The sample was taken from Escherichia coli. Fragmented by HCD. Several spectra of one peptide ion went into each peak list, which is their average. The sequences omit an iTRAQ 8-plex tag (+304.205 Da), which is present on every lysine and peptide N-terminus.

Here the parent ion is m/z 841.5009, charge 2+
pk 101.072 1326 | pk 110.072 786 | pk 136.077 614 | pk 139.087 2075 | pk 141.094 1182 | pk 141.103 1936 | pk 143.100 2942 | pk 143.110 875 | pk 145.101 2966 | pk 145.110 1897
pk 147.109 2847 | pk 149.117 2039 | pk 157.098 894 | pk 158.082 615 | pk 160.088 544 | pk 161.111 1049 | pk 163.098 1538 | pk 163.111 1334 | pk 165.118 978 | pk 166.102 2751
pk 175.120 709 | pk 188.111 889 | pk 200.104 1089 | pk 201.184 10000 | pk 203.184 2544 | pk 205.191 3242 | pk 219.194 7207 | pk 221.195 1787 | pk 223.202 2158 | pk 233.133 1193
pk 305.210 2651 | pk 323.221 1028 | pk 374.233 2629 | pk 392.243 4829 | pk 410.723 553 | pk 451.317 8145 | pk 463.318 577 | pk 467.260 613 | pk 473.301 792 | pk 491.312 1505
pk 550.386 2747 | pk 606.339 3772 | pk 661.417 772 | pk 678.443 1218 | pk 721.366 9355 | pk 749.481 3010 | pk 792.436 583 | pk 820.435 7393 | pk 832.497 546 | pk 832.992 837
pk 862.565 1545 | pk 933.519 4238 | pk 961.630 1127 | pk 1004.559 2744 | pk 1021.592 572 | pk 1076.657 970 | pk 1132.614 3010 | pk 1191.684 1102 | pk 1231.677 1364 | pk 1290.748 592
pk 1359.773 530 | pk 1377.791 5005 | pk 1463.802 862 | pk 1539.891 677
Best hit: SVDDVIAQVK
Estimated confidence: 99%
Not ruled out: none
Chemical formula: C60[13C]14H128N18[15N]2O23 | Share of listed intensity explained: 48% | Bonds covered: 9 of 9 | Species: Escherichia coli | Order not fixed by the main ion series: none
Annotated peaks: 451.317 y1+; 550.386 y2+; 678.443 y3+; 749.481 y4+; 862.565 y5+; 961.630 y6+; 1076.657 y7+; 1191.684 y8+; 1290.748 y9+; 392.243 b1+; 491.312 b2+; 606.339 b3+; 721.366 b4+; 820.435 b5+; 933.519 b6+; 1004.559 b7+; 1132.614 b8+; 1231.677 b9+; 661.417 y3-NH3+; 473.301 b2-H2O+; 463.318 a2+; 792.436 a5+; 832.497 precursor-H2O++; 832.992 precursor-NH3++; 200.104 internal-AQ; 101.072 Q immonium; 305.210 cleaved tag